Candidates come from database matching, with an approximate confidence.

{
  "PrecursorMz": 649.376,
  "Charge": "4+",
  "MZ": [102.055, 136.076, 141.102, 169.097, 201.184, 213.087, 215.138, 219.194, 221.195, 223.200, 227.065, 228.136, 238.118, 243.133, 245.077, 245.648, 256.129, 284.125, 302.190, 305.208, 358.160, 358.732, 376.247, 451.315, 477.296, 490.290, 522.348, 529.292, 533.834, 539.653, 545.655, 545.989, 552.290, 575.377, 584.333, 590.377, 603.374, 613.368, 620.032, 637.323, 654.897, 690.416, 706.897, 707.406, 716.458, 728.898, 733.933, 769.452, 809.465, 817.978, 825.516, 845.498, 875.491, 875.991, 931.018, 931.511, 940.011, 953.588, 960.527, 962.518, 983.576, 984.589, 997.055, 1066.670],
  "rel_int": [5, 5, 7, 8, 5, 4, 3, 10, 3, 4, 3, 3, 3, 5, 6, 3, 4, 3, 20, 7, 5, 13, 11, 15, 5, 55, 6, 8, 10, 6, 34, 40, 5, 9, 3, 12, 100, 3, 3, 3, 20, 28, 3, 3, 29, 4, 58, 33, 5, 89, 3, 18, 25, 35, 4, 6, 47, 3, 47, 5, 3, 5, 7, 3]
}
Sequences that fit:
1. (+304.21)-ANLIEDPASAELLQAFRK(+304.21) (99%)
Modified residues: an iTRAQ 8-plex tag on the N-terminus and an iTRAQ 8-plex tag on K18 | Bond coverage: 15 of 17 | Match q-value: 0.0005 | Protein match: DUF4168 domain-containing protein (PHATRDRAFT_43124, B7FQQ3) | Location: 179-196 | Organism: Phaeodactylum tricornutum | Precursor neutral mass: 2593.475 Da | Order not shown by the fragments: A15-R17
What each peak is:
immonium E: 102.06
PA-CO internal: 141.10
PA internal: 169.10
DP internal: 213.09
IE-CO internal: 215.14
ED-H2O internal: 227.07
PAS-H2O internal: 238.12
IE internal: 243.13
ED internal: 245.08
PAS internal: 256.13
DPA internal: 284.13
IED internal: 358.16
b1: 376.25
y1: 451.32
y5^2+: 477.30
b2: 490.29
y6^2+: 533.83
y12^3+: 545.66
y12^3+ iso1: 545.99
a3: 575.38
y7^2+: 590.38
b3: 603.37
y8^2+: 654.90
y9^2+: 690.42
b4: 716.46
y10^2+: 733.93
y11^2+: 769.45
y12-NH3^2+: 809.47
y12^2+: 817.98
y4: 825.52
b5: 845.50
y13^2+: 875.49
y13^2+ iso1: 875.99
y14^2+: 940.01
y5: 953.59
b6: 960.53
y6: 1066.67

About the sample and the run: The sample was taken from Phaeodactylum tricornutum. Sample conditions: material: cells. Peptides were produced with trypsin as the protease. Spectra were acquired on LTQ Orbitrap Velos.